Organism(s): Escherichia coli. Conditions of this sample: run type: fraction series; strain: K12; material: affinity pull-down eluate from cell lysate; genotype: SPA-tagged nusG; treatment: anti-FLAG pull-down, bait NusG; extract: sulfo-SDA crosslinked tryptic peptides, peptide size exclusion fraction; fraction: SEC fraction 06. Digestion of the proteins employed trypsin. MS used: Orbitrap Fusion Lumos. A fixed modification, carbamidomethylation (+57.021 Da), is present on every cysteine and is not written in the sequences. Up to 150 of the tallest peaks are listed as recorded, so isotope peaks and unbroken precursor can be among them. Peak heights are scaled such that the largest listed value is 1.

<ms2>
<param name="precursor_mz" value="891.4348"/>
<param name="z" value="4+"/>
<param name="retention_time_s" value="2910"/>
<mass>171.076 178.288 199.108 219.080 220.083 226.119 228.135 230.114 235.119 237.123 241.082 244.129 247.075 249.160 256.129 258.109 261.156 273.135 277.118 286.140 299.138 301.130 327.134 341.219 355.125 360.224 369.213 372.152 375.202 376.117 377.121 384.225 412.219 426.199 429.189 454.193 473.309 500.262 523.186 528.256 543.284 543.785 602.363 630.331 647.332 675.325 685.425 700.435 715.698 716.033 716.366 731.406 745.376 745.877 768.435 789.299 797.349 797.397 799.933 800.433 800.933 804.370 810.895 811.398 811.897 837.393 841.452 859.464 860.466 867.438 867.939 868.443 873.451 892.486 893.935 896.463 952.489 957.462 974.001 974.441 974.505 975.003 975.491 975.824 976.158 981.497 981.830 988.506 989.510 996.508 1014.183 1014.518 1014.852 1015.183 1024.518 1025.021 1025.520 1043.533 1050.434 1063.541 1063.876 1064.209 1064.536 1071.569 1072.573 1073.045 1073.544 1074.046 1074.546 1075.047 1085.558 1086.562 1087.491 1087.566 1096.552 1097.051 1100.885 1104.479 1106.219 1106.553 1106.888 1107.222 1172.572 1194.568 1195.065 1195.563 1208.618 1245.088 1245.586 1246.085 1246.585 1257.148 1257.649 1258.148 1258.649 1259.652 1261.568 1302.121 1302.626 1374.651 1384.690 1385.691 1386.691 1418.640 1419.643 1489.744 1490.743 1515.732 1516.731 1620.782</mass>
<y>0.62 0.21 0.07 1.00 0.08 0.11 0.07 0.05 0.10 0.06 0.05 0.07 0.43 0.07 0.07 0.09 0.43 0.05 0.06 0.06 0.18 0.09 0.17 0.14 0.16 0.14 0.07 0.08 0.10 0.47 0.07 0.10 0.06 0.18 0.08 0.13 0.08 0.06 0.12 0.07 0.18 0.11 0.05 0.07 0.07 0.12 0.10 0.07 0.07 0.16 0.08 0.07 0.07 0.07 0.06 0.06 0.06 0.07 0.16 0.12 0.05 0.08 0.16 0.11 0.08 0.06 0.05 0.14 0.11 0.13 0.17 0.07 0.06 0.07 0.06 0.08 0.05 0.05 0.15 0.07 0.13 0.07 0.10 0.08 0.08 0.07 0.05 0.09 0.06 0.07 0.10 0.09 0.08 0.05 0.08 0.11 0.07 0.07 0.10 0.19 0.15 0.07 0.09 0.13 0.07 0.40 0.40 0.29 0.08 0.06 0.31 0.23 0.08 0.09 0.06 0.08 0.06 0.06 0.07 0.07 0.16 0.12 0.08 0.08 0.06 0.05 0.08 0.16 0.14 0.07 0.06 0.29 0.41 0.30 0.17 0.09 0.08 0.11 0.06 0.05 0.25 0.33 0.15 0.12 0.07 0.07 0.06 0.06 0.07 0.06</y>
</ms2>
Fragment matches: a2 at 219.080, a2+i at 220.083, int(GGI) at 228.135, y2-NH3 at 244.129, b2 at 247.075, int(PTG) at 256.129, y2 at 261.156, int(GGIL) at 341.219, y3 at 360.224, int(PTGL) at 369.213, int(FVQ) at 375.202, b3 at 376.117, b3+i at 377.121, int(PGSGI) at 412.219, int(QYH) at 429.189, y4 at 473.309, b4 at 523.186, int(VQYH) at 528.256, y12²⁺ at 630.331, y7 at 700.435, y21³⁺ at 715.698, y21³⁺+i at 716.033, y21³⁺+2i at 716.366, y14²⁺ at 745.376, y14²⁺+i at 745.877, y15²⁺ at 810.895, y15²⁺+i at 811.398, y15²⁺+2i at 811.897, y16²⁺ at 867.438, y16²⁺+i at 867.939, y16²⁺+2i at 868.443, y18²⁺ at 952.489, y29³⁺ at 1014.183, y29³⁺+i at 1014.518, y29³⁺+2i at 1014.852, y29³⁺+3i at 1015.183, y20²⁺ at 1024.518, y20²⁺+i at 1025.021, y20²⁺+2i at 1025.520, b8 at 1050.434, y21²⁺ at 1073.045, y21²⁺+i at 1073.544, y21²⁺+2i at 1074.046, y21²⁺+3i at 1074.546, y31³⁺ at 1106.219, y31³⁺+i at 1106.553, y31³⁺+2i at 1106.888, y31³⁺+3i at 1107.222, y24²⁺ at 1208.618, y25²⁺ at 1257.148, y25²⁺+i at 1257.649, y25²⁺+2i at 1258.148, y25²⁺+3i at 1258.649, b12 at 1418.640, b12+i at 1419.643, y14 at 1489.744, y14+i at 1490.743, y15 at 1620.782
Candidates:
1. DMEFVQYHPTGLPGSGILMTEGCRGEGGILVNK (prob. 0.99)
Molecular formula: C154H244N42O49S3 | Precursor mass error: +1.3 ppm | Share of listed intensity explained: 48% | Cleavages seen: 16 of 32 | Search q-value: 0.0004 | Neutral mass: 3561.710 Da | Order taken from the database: D1-M2, V5-H8, T10-L12, G14-S15, G16-I17, T20-E21, G22-E26, G27-I29, N32-K33